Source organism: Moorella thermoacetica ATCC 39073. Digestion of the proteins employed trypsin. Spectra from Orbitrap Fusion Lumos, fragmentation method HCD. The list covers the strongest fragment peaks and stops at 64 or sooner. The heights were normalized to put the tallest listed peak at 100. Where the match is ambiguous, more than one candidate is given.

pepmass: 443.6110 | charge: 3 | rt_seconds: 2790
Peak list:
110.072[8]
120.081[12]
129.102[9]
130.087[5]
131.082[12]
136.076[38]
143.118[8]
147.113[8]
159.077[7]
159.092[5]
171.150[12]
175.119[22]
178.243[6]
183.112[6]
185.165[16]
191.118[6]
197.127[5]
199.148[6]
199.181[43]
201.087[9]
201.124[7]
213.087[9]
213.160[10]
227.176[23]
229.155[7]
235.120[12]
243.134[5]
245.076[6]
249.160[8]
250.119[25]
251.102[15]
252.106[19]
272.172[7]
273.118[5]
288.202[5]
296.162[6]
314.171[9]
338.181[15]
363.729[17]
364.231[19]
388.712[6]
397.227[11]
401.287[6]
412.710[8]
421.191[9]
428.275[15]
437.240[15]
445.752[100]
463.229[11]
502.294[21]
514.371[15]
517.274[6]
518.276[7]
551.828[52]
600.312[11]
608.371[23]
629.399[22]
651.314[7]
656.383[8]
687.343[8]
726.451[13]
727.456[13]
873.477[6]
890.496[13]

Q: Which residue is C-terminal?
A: It is arginine (R).

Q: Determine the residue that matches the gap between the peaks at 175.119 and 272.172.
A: Between the peaks lies a gap of 97.053, matching proline (P), for which the residue mass is 97.053.

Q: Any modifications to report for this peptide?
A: None.

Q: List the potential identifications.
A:
  LLVIPHLDRPR [0.99]

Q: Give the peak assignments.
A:
445.75,y7^2
551.83,y9^2
199.18,a2
227.18,b2
608.37,y10^2
175.12,y1
502.29,y8^2
185.17,internal-LV-CO
428.28,y3
437.24,y7-NH3^2
890.50,y7
235.12,internal-PH
397.23,y6^2
463.23,internal-PHLD
213.16,internal-LV
110.07,imm. H
656.38,y5
272.17,y2
388.71,y6-NH3^2
873.48,y7-NH3

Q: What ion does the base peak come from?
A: Peak m/z 445.752 -> y7^2: the last 7 residues (PHLDRPR), charge 2+.